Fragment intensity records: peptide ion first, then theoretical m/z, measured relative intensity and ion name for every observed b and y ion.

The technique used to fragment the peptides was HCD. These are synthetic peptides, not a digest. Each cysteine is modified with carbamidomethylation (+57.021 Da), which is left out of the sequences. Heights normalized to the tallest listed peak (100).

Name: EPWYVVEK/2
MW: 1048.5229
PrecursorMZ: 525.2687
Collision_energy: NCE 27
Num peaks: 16
147.113 25 y1
227.103 2 b2
276.155 38 y2
319.181 1 y5++
375.224 86 y3
412.221 33 y6++
413.182 1 b3
460.747 26 y7++
474.292 100 y4
576.245 1 b4
637.356 91 y5
675.314 1 b5
774.382 1 b6
823.435 68 y6
903.425 1 b7
920.488 1 y7

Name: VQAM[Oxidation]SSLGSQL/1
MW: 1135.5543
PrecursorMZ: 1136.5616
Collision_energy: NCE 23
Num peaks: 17
228.134 3 b2
260.160 3 y2
299.171 6 b3
404.214 4 y4
446.207 22 b4
517.298 20 y5
533.239 22 b5
604.330 24 y6
620.271 28 b6
691.362 36 y7
733.355 90 b7
790.376 40 b8
838.398 27 y8
877.408 51 b9
909.435 66 y9
1005.467 100 b10
1037.493 6 y10

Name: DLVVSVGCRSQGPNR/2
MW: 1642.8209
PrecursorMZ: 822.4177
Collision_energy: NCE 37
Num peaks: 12
175.119 23 y1
229.118 100 b2
328.187 60 b3
443.236 10 y4
565.778 3 y10++
609.294 4 y11++
658.327 16 y6
658.828 11 y12++
708.362 9 y13++
764.904 84 y14++
1258.621 4 b12
1469.717 5 b14

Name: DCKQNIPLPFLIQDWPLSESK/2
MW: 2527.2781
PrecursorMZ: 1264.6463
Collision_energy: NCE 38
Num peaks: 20
147.113 3 y1
234.145 21 y2
276.065 32 b2
363.187 5 y3
404.160 12 b3
450.219 39 y4
532.218 34 b4
563.304 10 y5
646.261 29 b5
660.356 100 y6
759.345 19 b6
846.436 47 y7
856.398 10 b7
961.463 12 y8
969.482 7 b8
1089.521 11 y9
1202.605 7 y10
1315.689 2 y11
1559.810 13 y13
1769.947 7 y15

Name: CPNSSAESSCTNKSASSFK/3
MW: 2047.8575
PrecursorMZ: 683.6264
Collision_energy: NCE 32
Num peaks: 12
147.113 74 y1
258.091 45 b2
626.314 71 y6
652.301 83 y12++
716.822 34 y13++
746.277 32 b7
752.341 100 y14++
795.857 62 y15++
839.373 83 y16++
868.452 29 y8
896.394 45 y17++
1303.595 31 y12

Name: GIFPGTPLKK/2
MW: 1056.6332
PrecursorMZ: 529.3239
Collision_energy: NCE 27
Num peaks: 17
147.113 3 y1
171.113 14 b2
275.208 1 y2
318.181 16 b3
322.211 1 y6++
370.737 40 y7++
415.234 1 b4
444.271 77 y8++
485.345 4 y4
500.813 1 y9++
573.303 1 b6
586.392 1 y5
643.414 8 y6
740.466 100 y7
783.440 1 b8
887.535 14 y8
911.535 1 b9

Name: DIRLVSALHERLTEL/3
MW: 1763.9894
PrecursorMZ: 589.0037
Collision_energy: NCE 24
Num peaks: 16
132.102 48 y1
229.118 7 b2
362.192 7 y3
449.243 87 y7++
503.296 42 b9++
505.785 13 y8++
567.817 27 b10++
631.377 13 y5
645.867 16 b11++
702.410 23 b12++
752.933 47 b13++
755.441 47 b7
760.420 67 y6
817.455 100 b14++
868.525 66 b8
897.479 52 y7

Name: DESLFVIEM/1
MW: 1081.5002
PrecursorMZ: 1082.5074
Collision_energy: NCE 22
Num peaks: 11
279.101 4 y2
332.109 3 b3
392.185 4 y3
445.193 14 b4
491.253 5 y4
592.261 43 b5
638.322 12 y5
691.330 100 b6
751.406 3 y6
804.414 61 b7
933.456 32 b8

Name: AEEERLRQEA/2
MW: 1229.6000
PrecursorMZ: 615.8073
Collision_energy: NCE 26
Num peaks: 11
201.087 28 b2
330.130 5 b3
386.725 19 y6++
442.733 17 b7++
451.246 62 y7++
503.257 8 y4
506.762 8 b8++
515.767 94 y8++
571.283 51 b9++
580.289 100 y9++
884.458 11 b7

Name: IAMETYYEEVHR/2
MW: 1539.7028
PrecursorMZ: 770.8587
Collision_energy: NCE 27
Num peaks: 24
175.119 21 y1
185.128 52 b2
312.178 28 y2
316.169 19 b3
411.246 16 y3
445.212 17 b4
498.233 3 y7++
540.289 21 y4
546.259 5 b5
548.757 17 y8++
613.278 21 y9++
669.331 40 y5
678.798 92 y10++
709.323 6 b6
714.317 46 y11++
832.395 97 y6
995.458 88 y7
1096.506 100 y8
1130.471 3 b9
1225.548 56 y9
1229.539 2 b10
1356.589 43 y10
1366.598 5 b11
1427.626 13 y11

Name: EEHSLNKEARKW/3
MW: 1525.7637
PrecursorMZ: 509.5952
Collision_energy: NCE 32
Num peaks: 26
205.097 9 y1
259.092 9 b2
280.669 13 y4++
333.192 6 y2
345.190 12 y5++
396.151 20 b3
409.238 19 y6++
466.259 13 y7++
483.183 8 b4
484.228 4 b8++
489.293 8 y3
522.801 19 y8++
560.330 97 y4
566.317 100 y9++
596.267 7 b5
597.797 10 b10++
634.847 90 y10++
661.844 40 b11++
689.373 100 y5
699.368 15 y11++
710.310 9 b6
817.468 16 y6
838.405 2 b7
931.511 9 y7
1044.595 4 y8
1131.627 5 y9

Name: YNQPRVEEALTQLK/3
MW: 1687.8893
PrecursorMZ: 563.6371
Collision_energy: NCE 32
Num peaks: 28
147.113 14 y1
245.155 1 y4++
260.197 16 y2
278.114 29 b2
301.697 1 y5++
330.167 1 b5++
388.255 6 y3
406.172 6 b3
444.222 1 b7++
489.303 24 y4
508.743 1 b8++
515.793 1 y9++
544.262 1 b9++
593.843 4 y10++
602.387 13 y5
642.370 100 y11++
659.326 1 b5
673.424 12 y6
706.399 54 y12++
758.394 1 b6
763.420 55 y13++
802.467 7 y7
887.437 1 b7
931.509 3 y8
1016.480 2 b8
1030.578 2 y9
1087.517 2 b9
1200.601 1 b10

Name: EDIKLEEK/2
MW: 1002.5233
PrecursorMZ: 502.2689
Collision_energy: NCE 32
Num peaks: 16
147.113 58 y1
245.077 55 b2
276.155 68 y2
323.692 19 y5++
358.161 8 b3
380.234 91 y6++
405.198 26 y3
437.748 26 y7++
486.256 5 b4
518.282 100 y4
599.340 12 b5
646.377 75 y5
728.383 14 b6
759.461 29 y6
857.425 7 b7
874.488 8 y7